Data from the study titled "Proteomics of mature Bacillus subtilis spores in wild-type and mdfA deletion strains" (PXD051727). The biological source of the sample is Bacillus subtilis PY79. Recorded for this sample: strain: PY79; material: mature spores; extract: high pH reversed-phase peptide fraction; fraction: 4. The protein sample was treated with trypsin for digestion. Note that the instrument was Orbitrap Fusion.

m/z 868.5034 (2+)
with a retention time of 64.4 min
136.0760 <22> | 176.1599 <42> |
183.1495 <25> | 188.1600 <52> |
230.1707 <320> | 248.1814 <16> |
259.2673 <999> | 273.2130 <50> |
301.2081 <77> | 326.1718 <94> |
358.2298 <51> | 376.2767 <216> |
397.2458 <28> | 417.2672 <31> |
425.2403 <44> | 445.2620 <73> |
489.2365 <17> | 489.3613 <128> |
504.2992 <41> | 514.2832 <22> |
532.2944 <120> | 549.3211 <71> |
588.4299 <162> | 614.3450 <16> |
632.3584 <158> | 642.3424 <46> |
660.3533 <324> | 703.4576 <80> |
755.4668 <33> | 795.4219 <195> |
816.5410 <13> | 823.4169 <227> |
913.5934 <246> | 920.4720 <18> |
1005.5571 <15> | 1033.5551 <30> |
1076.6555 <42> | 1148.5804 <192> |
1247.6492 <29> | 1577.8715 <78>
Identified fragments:
ion	m/z
y1 +K[TMT6plex]	376.2767
y2 +L	489.3613
y3 +V	588.4299
y4 +D	703.4576
y5 +I	816.5410
y6 +P	913.5934
y7 +Y	1076.6555
b1 +[TMT6plex]-A	301.2081
b2 +G	358.2298
b3 +S	445.2620
b4 +S	532.2944
b5 +Q	660.3533
b6 +Y	823.4169
b7 +P	920.4720
b8 +I	1033.5551
b9 +D	1148.5804
b10 +V	1247.6492
b4-H2O	514.2832
b5-H2O	642.3424
a1	273.2130
a3	417.2672
a4	504.2992
a5	632.3584
a6	795.4219
a8	1005.5571
int PID	326.1718
int PIDV	425.2403
int YPID	489.2365
imm. Y	136.0760
cleaved tag	230.1707
Peptide call: [TMT6plex]-AGSSQYPIDVLK[TMT6plex] [secure]
Molecular formula: C73[13C]8H132N16[15N]2O23
Monoisotopic mass: 1734.9922 Da
Intensity explained: 69%
Cleavages seen: 11 of 11
Precursor neutral mass: 1734.992 Da
Order taken from the database: none